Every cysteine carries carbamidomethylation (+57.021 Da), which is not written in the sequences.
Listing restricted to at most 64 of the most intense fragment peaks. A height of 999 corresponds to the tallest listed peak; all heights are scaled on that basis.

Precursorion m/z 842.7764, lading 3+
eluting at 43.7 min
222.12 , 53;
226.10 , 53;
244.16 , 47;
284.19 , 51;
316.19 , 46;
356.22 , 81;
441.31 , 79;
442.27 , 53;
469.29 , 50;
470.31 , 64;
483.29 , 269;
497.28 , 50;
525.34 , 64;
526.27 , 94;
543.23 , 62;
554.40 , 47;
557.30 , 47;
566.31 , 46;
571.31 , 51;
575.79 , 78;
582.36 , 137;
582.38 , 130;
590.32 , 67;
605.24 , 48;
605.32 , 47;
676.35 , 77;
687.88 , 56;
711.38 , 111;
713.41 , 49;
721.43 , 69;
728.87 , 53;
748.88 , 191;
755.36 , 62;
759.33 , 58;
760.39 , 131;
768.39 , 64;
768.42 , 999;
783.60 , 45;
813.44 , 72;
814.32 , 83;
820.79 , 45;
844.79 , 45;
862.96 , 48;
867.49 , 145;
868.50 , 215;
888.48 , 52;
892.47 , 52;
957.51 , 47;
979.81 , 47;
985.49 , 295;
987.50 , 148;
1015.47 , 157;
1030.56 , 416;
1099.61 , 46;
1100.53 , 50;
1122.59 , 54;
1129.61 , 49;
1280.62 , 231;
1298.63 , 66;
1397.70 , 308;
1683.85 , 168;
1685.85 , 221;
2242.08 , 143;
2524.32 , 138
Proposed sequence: LILELCGGEPSEVVYVGEVPAAPK
ID confidence: 0.90
Modified residues: only the fixed ones; Calculated monoisotopic mass: 2525.3087 Da; Cleavages seen: 10 of 23; Protein match: Phenylalanine--tRNA ligase beta subunit (pheT, Q9A9E5); Protein positions: 383-406; Organism: Caulobacter vibrioides; Order taken from the database: L1-L5, C6-E9, P10-E12, G17-E18, P20-A22, P23-K24
Ions assigned: y2+ +PK (244.16), y5+ +PAA (483.29), y6+ +V (582.36), y8+ +GE (768.42), y9+ +V (867.49), y10+ +Y (1030.56), y11+ +V (1129.61), b5+ (582.38), b9+ (985.49), b12+ +PSE (1298.63), b13+ +V (1397.70), b12-H2O+ (1280.62), a9+ (957.51), ILE internal (356.22)

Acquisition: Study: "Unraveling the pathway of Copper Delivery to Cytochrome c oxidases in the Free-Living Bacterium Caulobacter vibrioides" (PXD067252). Species of origin: Caulobacter vibrioides NA1000. Conditions of this sample: strain: NA1000; material: whole cells. The sample was digested using trypsin. Instrument used: timsTOF Pro.